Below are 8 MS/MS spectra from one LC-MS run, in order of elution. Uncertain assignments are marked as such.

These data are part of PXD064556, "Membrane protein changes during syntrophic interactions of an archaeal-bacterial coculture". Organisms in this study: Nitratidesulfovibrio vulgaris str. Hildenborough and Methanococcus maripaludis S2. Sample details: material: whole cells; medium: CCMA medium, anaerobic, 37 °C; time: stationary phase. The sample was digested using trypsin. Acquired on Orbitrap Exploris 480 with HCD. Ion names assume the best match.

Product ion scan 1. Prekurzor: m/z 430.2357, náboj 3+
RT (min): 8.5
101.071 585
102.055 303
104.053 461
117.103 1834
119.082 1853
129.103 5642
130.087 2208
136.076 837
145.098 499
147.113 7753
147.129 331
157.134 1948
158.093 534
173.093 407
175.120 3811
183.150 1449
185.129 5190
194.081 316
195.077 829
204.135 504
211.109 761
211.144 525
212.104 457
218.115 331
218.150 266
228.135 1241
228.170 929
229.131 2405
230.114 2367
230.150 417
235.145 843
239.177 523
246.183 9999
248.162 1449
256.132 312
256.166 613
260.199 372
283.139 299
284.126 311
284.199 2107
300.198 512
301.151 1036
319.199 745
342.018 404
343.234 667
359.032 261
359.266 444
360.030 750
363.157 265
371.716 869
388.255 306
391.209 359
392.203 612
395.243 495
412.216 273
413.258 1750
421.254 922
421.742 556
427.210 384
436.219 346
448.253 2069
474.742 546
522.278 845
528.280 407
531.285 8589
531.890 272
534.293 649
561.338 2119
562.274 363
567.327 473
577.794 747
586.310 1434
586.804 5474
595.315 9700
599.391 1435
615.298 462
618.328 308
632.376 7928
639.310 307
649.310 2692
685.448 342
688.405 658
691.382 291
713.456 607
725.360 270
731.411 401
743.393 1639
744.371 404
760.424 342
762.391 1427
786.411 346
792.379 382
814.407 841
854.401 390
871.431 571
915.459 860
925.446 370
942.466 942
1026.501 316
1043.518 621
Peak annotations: imm Q = 101.07 | imm E = 102.06 | y1-H2O = 129.10 | y1-NH3 = 130.09 | y1 = 147.11 | b2-NH3 = 211.11 | b2 = 228.14 | y2-H2O = 230.15 | y2 = 248.16 | int. QAT-H2O = 283.14 | int. QAT = 301.15 | y3 = 319.20 | y8^2+ = 474.74 | y9-H2O^2+ = 522.28 | int. LREE = 528.28 | y9^2+ = 531.29 | y5 = 534.29 | y10-H2O^2+ = 586.31 | y10-NH3^2+ = 586.80 | y10^2+ = 595.32 | y7 = 792.38
What it could be:
1. VQLREESQATK, 99%
Error: +5.4 ppm
Backbone bonds with an ion: 8 of 10
Source protein: DNA-directed RNA polymerase subunit beta' (rpoC, Q727C6)
Location: 205-215
Protein's organism: Nitratidesulfovibrio vulgaris
Precursor neutral mass: 1287.685 Da
Residues the ladder does not order: S7-Q8

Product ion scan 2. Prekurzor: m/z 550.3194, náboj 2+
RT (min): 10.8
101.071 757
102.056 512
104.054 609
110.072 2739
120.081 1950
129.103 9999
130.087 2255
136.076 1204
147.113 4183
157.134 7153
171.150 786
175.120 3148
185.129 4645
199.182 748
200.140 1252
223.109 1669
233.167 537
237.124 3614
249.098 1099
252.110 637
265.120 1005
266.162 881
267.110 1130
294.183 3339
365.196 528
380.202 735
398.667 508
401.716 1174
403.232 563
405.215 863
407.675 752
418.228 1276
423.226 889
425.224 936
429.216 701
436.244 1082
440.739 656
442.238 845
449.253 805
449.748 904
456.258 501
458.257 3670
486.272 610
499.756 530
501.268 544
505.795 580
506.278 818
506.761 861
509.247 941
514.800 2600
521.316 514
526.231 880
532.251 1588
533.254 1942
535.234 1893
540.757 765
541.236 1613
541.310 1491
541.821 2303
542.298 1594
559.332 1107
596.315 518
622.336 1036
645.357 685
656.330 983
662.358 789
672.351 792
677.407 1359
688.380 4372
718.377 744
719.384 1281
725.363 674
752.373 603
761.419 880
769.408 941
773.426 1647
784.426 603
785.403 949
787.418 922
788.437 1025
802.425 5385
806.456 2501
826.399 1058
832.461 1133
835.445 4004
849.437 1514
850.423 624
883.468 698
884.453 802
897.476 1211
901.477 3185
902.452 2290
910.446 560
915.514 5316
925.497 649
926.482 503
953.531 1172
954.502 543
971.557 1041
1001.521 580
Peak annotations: imm E = 102.06 | imm H = 110.07 | imm F = 120.08 | y1-H2O = 129.10 | y1-NH3 = 130.09 | y1 = 147.11 | a2 = 157.13 | b2 = 185.13 | int. NH = 252.11 | int. HK = 266.16 | y2 = 294.18 | int. LNH = 365.20 | y6^2+ = 401.72 | y3-H2O = 405.22 | y3 = 423.23 | y7-H2O^2+ = 449.25 | y7-NH3^2+ = 449.75 | y7^2+ = 458.26 | y8-H2O^2+ = 505.80 | int. NHKE = 509.25 | y8^2+ = 514.80 | p-H2O^2+ = 541.31 | b6 = 677.41 | y5 = 688.38 | y6-NH3 = 785.40 | y6 = 802.43 | b7 = 806.46 | y7 = 915.51 | b8 = 953.53
What it could be:
1. ALLNHKEFK, 99%
Error: +5.2 ppm
Backbone bonds with an ion: 7 of 8
Source protein: Redox-sensing transcriptional repressor Rex (rex, Q72DL3)
Location: 100-108
Protein's organism: Nitratidesulfovibrio vulgaris
Precursor neutral mass: 1098.624 Da
Residues the ladder does not order: H5-K6

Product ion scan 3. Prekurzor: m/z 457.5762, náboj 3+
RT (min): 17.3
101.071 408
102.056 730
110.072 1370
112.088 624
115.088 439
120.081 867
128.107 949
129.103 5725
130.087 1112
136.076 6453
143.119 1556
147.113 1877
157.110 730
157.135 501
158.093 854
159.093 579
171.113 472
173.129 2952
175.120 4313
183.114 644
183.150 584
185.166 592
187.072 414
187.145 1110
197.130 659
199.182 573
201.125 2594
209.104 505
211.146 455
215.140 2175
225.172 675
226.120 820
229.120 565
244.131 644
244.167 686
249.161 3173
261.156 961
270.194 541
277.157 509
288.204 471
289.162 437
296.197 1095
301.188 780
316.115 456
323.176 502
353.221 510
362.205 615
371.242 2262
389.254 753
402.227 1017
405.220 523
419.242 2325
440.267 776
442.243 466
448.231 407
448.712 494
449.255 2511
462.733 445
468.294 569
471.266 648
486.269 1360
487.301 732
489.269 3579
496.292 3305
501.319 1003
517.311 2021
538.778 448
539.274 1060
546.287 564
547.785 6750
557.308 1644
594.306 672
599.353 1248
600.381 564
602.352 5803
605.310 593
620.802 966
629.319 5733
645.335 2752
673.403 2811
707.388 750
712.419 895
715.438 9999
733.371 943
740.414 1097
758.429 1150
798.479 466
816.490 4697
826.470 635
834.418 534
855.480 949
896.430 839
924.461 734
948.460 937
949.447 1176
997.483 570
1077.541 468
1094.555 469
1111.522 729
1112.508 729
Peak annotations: imm Q = 101.07 | imm R-NH3 = 112.09 | y1-H2O = 129.10 | y1-NH3 = 130.09 | imm Y = 136.08 | y1 = 147.11 | y2-NH3 = 244.13 | a2 = 249.16 | y2 = 261.16 | b2 = 277.16 | y3 = 362.21 | y6^2+ = 405.22 | int. GIDR = 442.24 | int. RYQ = 448.23 | y7^2+ = 462.73 | y9-H2O^2+ = 538.78 | y9-NH3^2+ = 539.27 | y9^2+ = 547.79 | y10-NH3^2+ = 620.80 | y10^2+ = 629.32 | y7 = 924.46 | y9-NH3 = 1077.54 | y9 = 1094.56
What it could be:
1. IYGIDRYQTNK, 99%
Error: +5.7 ppm
Backbone bonds with an ion: 7 of 10
Source protein: Aminoacyl-tRNA synthetase, class II (MMP0693, Q6LZD6)
Location: 98-108
Protein's organism: Methanococcus maripaludis
Precursor neutral mass: 1369.707 Da
Residues the ladder does not order: G3-I4, R6-Q8
Likely interfering peptide: VTLISTGPK, charge 2, m/z 458.28; its peaks: b2 = 201.13 | y2 = 244.17 | y3 = 301.19 | y5 = 489.27 | y6 = 602.35 | y7 = 715.44 | y8 = 816.49

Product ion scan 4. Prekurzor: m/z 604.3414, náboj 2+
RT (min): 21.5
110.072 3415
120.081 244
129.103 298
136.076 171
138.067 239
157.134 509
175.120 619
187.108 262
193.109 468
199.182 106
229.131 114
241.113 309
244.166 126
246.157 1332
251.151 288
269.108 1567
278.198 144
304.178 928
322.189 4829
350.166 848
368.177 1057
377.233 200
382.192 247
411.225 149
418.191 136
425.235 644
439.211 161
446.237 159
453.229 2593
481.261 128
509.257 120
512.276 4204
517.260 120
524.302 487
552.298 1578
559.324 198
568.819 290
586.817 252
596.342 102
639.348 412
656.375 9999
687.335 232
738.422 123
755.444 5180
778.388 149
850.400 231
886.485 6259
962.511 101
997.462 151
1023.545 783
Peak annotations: imm H = 110.07 | a2 = 157.13 | y1 = 175.12 | y2-NH3 = 229.13 | int. HM-CO = 241.11 | y2 = 246.16 | int. LH = 251.15 | int. HM = 269.11 | b3-H2O = 304.18 | b3 = 322.19 | int. HMV = 368.18 | int. LHM = 382.19 | int. PLAE = 411.23 | a4 = 425.24 | y4 = 446.24 | b4 = 453.23 | int. LHMV = 481.26 | y9^2+ = 512.28 | a5 = 524.30 | b5 = 552.30 | y5 = 559.32 | y10^2+ = 568.82 | y6-NH3 = 639.35 | y6 = 656.38 | y7-NH3 = 738.42 | y7 = 755.44 | y8 = 886.49 | b9 = 962.51 | y9 = 1023.55
What it could be:
1. ALHMVPLAEAR, 99%
Error: +11.5 ppm
Backbone bonds with an ion: 9 of 10
Source protein: Iron-sulfur protein CooF (cooF, Q729Q6)
Location: 159-169
Protein's organism: Nitratidesulfovibrio vulgaris
Precursor neutral mass: 1206.668 Da
Residues the ladder does not order: A8-E9

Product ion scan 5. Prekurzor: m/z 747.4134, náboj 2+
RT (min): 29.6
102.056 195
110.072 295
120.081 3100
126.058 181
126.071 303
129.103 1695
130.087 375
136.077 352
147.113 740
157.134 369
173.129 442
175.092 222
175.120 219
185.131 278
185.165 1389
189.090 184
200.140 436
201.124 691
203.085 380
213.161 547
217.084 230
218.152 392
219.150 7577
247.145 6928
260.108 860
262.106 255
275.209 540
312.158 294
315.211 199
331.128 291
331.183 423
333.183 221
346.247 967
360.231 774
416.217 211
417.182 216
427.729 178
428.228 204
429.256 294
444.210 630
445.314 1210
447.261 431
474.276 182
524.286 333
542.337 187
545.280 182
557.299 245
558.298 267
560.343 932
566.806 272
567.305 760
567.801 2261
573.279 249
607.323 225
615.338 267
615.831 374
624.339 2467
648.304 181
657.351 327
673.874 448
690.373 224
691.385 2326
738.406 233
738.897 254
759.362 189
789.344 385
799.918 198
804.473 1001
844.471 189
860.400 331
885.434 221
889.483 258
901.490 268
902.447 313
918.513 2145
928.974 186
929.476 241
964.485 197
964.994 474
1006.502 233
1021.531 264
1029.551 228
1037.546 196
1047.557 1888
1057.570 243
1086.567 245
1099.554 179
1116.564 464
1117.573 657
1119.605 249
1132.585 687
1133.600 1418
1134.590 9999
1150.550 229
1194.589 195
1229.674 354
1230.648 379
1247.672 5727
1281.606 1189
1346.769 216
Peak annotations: imm E = 102.06 | imm F = 120.08 | y1-H2O = 129.10 | y1-NH3 = 130.09 | y1 = 147.11 | int. IS-CO = 173.13 | int. VI-CO = 185.17 | int. SE-CO = 189.09 | int. AK = 200.14 | int. IS = 201.12 | int. VI = 213.16 | int. SE = 217.08 | a2 = 219.15 | b2 = 247.15 | y2 = 275.21 | int. SEN = 331.13 | y3 = 346.25 | b3 = 360.23 | int. MDVA = 417.18 | b4-H2O = 429.26 | int. ISEN = 444.21 | y4 = 445.31 | b4 = 447.26 | y9^2+ = 524.29 | y5-H2O = 542.34 | b5-H2O = 558.30 | y5 = 560.34 | y10^2+ = 567.80 | y11-H2O^2+ = 615.34 | y11-NH3^2+ = 615.83 | y11^2+ = 624.34 | y12^2+ = 673.87 | y6 = 691.39 | p-H2O^2+ = 738.41 | p-NH3^2+ = 738.90 | y7 = 804.47 | y8-NH3 = 901.49 | y8 = 918.51 | y9-H2O = 1029.55 | y9 = 1047.56 | y10-NH3 = 1117.57 | y10 = 1134.59 | y11-H2O = 1229.67 | y11-NH3 = 1230.65 | y11 = 1247.67
What it could be:
1. FVISENIMDVAKK, 50%
2. FVISENLMDVAKK, 50%
Precursor neutral mass: 1492.812 Da

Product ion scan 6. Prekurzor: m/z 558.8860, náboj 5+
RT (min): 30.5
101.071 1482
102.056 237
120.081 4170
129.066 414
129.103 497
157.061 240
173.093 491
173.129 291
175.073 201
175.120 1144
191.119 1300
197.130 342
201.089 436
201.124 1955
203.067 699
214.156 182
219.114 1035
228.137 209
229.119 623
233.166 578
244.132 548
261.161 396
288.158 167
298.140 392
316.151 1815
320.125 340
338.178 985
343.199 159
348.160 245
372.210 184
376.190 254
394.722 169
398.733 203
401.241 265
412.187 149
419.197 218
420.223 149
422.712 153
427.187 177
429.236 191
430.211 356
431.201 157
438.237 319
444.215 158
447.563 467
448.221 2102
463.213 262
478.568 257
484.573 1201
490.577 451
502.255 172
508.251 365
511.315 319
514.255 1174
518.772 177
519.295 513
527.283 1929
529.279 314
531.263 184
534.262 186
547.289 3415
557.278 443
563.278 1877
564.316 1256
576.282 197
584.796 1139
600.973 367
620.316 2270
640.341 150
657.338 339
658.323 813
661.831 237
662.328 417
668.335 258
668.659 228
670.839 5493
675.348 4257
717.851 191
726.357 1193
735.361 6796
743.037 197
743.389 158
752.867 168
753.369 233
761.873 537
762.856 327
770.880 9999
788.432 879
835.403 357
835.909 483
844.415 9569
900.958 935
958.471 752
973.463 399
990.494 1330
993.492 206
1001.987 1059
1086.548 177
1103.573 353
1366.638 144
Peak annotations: imm Q = 101.07 | imm E = 102.06 | imm F = 120.08 | int. TA = 173.09 | int. IS-CO = 173.13 | int. SD-CO = 175.07 | y1 = 175.12 | int. FA-CO = 191.12 | int. AE = 201.09 | int. IS = 201.12 | int. SD = 203.07 | int. FA = 219.11 | int. VQ = 228.14 | int. DI = 229.12 | int. IF-CO = 233.17 | b2 = 244.13 | int. IF = 261.16 | int. ISD-H2O = 298.14 | int. ISD = 316.15 | int. DGF = 320.13 | b6^2+ = 338.18 | int. FAE = 348.16 | int. DIF = 376.19 | b7^2+ = 394.72 | y6^2+ = 398.73 | int. DGFV = 419.20 | a4 = 420.22 | b8-H2O^2+ = 429.24 | b4-H2O = 430.21 | b8^2+ = 438.24 | y11^3+ = 447.56 | b4 = 448.22 | y12^3+ = 490.58 | y4 = 511.32 | y13^3+ = 514.26 | y8-NH3^2+ = 518.77 | a5 = 519.30 | y8^2+ = 527.28 | b5-H2O = 529.28 | b5 = 547.29 | y14^3+ = 563.28 | y9-NH3^2+ = 576.28 | y9^2+ = 584.80 | y15^3+ = 600.97 | y10^2+ = 620.32 | b6-H2O = 657.34 | b6-NH3 = 658.32 | y11-H2O^2+ = 661.83 | y11-NH3^2+ = 662.33 | y11^2+ = 670.84 | b6 = 675.35 | y12-H2O^2+ = 726.36 | y12^2+ = 735.36 | y13-H2O^2+ = 761.87 | y13^2+ = 770.88 | b7 = 788.43 | y14-H2O^2+ = 835.40 | y14-NH3^2+ = 835.91 | y14^2+ = 844.42 | y15^2+ = 900.96 | y16^2+ = 958.47 | b9-NH3 = 973.46 | b9 = 990.49 | y17^2+ = 1001.99 | b10-NH3 = 1086.55 | b10 = 1103.57
What it could be:
1. KDGFVQISDIFAETADQEREHAKR, 99%
Error: +7.3 ppm
Backbone bonds with an ion: 17 of 23
Source protein: Rubrerythrin (rbr, P24931)
Location: 36-59
Protein's organism: Nitratidesulfovibrio vulgaris
Precursor neutral mass: 2789.394 Da
Residues the ladder does not order: K1-D2, G3-F4, Q17-E18, R19-E20, H21-K23

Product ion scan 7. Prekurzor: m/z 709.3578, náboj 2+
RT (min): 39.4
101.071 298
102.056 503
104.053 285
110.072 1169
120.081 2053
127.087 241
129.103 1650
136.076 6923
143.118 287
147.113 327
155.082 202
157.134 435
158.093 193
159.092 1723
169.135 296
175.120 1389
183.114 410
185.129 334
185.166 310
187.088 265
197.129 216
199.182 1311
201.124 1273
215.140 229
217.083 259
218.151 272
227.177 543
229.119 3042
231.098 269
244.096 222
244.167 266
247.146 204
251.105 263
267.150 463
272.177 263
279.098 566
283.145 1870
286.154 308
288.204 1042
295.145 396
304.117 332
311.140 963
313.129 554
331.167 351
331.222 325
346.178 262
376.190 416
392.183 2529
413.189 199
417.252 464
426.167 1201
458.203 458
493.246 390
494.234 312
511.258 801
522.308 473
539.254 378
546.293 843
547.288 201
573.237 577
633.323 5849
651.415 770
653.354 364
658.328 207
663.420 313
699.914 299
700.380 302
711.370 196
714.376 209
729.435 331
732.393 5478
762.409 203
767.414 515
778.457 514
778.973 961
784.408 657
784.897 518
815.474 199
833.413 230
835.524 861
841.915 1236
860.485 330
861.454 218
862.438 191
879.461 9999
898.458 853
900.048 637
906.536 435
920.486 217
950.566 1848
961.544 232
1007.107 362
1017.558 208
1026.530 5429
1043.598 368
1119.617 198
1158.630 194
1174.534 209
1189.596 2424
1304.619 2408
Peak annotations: imm E = 102.06 | imm F = 120.08 | imm Y = 136.08 | y1-NH3 = 158.09 | y1 = 175.12 | a2 = 201.12 | int. SE = 217.08 | b2 = 229.12 | int. FV = 247.15 | int. DY-CO = 251.11 | int. FF-CO = 267.15 | int. DY = 279.10 | int. YF-CO = 283.15 | y2 = 288.20 | int. FF = 295.15 | int. YF = 311.14 | b3 = 392.18 | y3 = 417.25 | int. DYF = 426.17 | a4 = 511.26 | b4 = 539.25 | y4 = 546.29 | int. DYFF = 573.24 | y5 = 633.32 | y6-H2O = 714.38 | y6 = 732.39 | y7-H2O = 861.45 | y7-NH3 = 862.44 | y7 = 879.46 | y8 = 1026.53 | y9 = 1189.60 | y10 = 1304.62
What it could be:
1. IDYFFVSEELR, 99%
Error: +6.0 ppm
Backbone bonds with an ion: 10 of 10
Source protein: Exodeoxyribonuclease III (xth, Q726D2)
Location: 221-231
Protein's organism: Nitratidesulfovibrio vulgaris
Precursor neutral mass: 1416.701 Da
Residues the ladder does not order: none

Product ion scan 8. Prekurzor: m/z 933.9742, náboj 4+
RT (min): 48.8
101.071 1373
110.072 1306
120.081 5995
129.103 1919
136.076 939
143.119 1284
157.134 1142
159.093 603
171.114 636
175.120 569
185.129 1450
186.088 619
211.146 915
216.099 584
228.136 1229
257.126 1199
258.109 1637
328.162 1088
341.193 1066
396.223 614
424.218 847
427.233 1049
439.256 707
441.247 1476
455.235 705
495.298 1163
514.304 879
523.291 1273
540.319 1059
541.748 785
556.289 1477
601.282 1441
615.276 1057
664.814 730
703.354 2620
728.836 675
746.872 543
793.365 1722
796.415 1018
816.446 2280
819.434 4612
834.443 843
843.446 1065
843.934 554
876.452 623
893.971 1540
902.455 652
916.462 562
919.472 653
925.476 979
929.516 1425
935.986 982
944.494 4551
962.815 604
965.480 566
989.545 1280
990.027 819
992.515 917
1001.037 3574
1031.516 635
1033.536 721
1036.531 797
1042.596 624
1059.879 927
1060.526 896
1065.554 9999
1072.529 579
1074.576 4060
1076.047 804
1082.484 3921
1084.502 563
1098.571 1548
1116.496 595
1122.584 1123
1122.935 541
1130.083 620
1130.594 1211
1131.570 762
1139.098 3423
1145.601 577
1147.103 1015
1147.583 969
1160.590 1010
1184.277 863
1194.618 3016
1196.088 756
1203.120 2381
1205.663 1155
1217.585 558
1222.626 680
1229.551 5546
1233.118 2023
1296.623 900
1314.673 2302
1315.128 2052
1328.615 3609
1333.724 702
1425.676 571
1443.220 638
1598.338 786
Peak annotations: imm Q = 101.07 | imm H = 110.07 | imm F = 120.08 | y1-H2O = 129.10 | imm Y = 136.08 | a2 = 143.12 | int. IA-CO = 157.13 | b2 = 171.11 | int. IA = 185.13 | int. TN = 216.10 | int. VQ = 228.14 | int. QE = 258.11 | y3 = 341.19 | y4 = 455.24 | b11^2+ = 541.75 | y5 = 556.29 | b12^2+ = 615.28 | b13^2+ = 664.81 | y6 = 703.35 | b14^2+ = 728.84 | b15^2+ = 793.37 | y7 = 816.45 | y14-H2O^2+ = 834.44 | y14^2+ = 843.45 | y15^2+ = 893.97 | y8 = 929.52 | y16-NH3^2+ = 935.99 | y16^2+ = 944.49 | y17-NH3^2+ = 992.52 | y17^2+ = 1001.04 | y9 = 1042.60 | b28^3+ = 1059.88 | y18-H2O^2+ = 1065.55 | y18^2+ = 1074.58 | b11 = 1082.48 | y19-H2O^2+ = 1130.08 | y19-NH3^2+ = 1130.59 | b30^3+ = 1131.57 | y19^2+ = 1139.10 | y20-NH3^2+ = 1194.62 | y20^2+ = 1203.12 | y10 = 1205.66 | b12 = 1229.55 | b13 = 1328.62 | y11 = 1333.72
What it could be:
1. GIAGLHTSDDDFVQEFLTTTNHQYLLLFTNHGK, 98%
Error: +12.2 ppm
Backbone bonds with an ion: 19 of 32
Source protein: DNA gyrase subunit A (gyrA, Q72G56)
Location: 547-579
Protein's organism: Nitratidesulfovibrio vulgaris
Precursor neutral mass: 3731.868 Da
Residues the ladder does not order: G1-I2, A3-D11, T20-H22, H31-K33